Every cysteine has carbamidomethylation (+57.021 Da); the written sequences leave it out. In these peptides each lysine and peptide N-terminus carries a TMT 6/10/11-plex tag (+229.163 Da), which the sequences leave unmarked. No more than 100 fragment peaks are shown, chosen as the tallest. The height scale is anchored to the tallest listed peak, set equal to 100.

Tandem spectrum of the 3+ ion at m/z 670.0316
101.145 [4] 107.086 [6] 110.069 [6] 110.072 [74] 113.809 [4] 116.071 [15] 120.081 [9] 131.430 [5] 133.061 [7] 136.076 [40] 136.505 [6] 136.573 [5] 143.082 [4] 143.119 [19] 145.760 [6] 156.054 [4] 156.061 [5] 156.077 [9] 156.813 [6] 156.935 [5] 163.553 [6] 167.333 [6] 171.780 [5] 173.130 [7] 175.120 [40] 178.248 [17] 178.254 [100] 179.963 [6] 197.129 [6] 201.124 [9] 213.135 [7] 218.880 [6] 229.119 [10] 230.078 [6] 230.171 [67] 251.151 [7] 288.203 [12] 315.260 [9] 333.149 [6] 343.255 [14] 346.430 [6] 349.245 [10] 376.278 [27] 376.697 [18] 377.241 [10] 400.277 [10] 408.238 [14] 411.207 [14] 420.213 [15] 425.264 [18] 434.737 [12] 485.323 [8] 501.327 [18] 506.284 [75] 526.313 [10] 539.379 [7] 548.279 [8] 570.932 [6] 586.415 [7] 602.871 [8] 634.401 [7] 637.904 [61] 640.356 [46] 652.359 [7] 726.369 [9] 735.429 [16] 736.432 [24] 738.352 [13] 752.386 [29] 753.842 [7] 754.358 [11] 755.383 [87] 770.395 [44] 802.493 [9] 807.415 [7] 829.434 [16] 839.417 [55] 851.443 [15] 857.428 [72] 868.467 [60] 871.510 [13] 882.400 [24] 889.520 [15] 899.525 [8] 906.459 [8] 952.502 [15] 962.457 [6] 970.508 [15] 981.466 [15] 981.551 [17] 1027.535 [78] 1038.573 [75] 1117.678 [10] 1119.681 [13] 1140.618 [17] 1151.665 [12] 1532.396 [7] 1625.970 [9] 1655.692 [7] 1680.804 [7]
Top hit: FQ(+0.98)YTSLGLLDNTHLR [confident, 99%]
Explained intensity: 60%
Backbone bonds with an ion: 13 of 14
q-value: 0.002
Taxon: Desulfitobacterium hafniense
Measured neutral mass: 2007.073 Da
Explained peaks: 110.07: Imm-H, 120.08: Imm-F, 136.08: Imm-Y, 173.13: internal SL-CO, 175.12: y1, 201.12: internal SL, 213.14: y3++, 229.12: internal LD, 230.08: internal DN, 230.17: cleaved tag, 251.15: internal HL, 288.20: y2, 349.25: a1, 377.24: b1, 408.24: y3-NH3, 425.26: y3, 434.74: y7++, 506.28: b2, 526.31: y4, 640.36: y5, 738.35: y6-NH3, 752.39: b4-H2O, 755.38: y6, 770.40: b4, 807.42: y14-H2O++, 829.43: a5, 839.42: b5-H2O, 851.44: y7-NH3, 857.43: b5, 868.47: y7, 952.50: b6-H2O, 970.51: b6, 981.55: y8, 1027.54: b7, 1038.57: y9, 1140.62: b8, 1151.67: y10

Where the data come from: The sample comes from Desulfitobacterium hafniense DCB-2. Sample details: strain: DCB-2; material: cells; extract: OFF-Gel peptide fraction; fraction: 05. Protease used: trypsin. The spectra come from Orbitrap Fusion Lumos, and fragmentation was by HCD.